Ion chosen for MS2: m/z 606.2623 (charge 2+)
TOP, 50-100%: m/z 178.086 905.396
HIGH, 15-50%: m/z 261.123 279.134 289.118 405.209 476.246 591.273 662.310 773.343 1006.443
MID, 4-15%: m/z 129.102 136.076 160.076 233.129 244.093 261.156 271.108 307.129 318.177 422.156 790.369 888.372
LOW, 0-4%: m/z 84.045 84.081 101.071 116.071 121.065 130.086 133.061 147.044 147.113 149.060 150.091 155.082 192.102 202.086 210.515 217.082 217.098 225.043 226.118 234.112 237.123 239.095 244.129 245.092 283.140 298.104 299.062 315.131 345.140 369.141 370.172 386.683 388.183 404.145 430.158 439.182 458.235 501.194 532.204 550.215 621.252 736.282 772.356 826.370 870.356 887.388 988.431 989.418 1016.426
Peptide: [Acetyl]-YTDQADASGNK 60%
Precursor neutral mass: 1210.510 Da
Peak labels:
178.086: a1
905.396: y9
279.134: a2
662.310: y7
1006.443: y10
289.118: b2-H2O
476.246: y5
591.273: y6
773.343: y8-NH3
405.209: y4
307.129: b2
790.369: y8
129.102: y1-H2O
136.076: Imm-Y
318.177: y3
888.372: y9-NH3
422.156: b3
244.093: int DQ
261.156: y2
404.145: b3-H2O
147.113: y1
989.418: y10-NH3
101.071: Imm-Q
550.215: b4
430.158: int DQAD
772.356: y8-H2O
345.140: int TDQ
84.081: Imm-K-NH3
217.082: int TD
386.683: y8-H2O++
315.131: int DQA
887.388: y9-H2O
988.431: y10-H2O
244.129: y2-NH3
84.045: Imm-Q-NH3
621.252: b5
130.086: y1-NH3
458.235: y5-H2O
736.282: b6
388.183: y4-NH3
532.204: b4-H2O

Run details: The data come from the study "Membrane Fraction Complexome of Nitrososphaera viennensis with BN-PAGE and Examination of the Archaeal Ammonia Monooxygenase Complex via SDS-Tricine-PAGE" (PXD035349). The sample derives from Nitrososphaera viennensis EN76. Proteins were digested with trypsin. MS/MS acquired on Q Exactive HF. Charge deconvolution was applied to those fragments whose charge was readable.